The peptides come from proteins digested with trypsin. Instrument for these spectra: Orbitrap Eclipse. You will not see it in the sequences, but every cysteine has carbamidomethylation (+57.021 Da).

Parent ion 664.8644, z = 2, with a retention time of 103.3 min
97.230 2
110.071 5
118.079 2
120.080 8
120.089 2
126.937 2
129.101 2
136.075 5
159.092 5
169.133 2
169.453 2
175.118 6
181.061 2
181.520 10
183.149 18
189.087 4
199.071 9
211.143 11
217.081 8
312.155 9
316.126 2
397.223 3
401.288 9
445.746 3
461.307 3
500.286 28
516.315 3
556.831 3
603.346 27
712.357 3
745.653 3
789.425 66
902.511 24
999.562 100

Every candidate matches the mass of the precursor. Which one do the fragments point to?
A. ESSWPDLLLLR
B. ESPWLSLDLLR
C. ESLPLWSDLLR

C - ESLPLWSDLLR.

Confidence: high
Annotated peaks:
175.12,y1
401.29,y3
516.32,y4
603.35,y5
789.43,y6
902.51,y7
999.56,y8
500.29,y8 2+
556.83,y9 2+
217.08,b2
199.07,b2-H2O
312.16,b3-H2O
189.09,a2
183.15,int(LP-CO)
211.14,int(LP)
397.22,int(PLW)
159.09,imm. W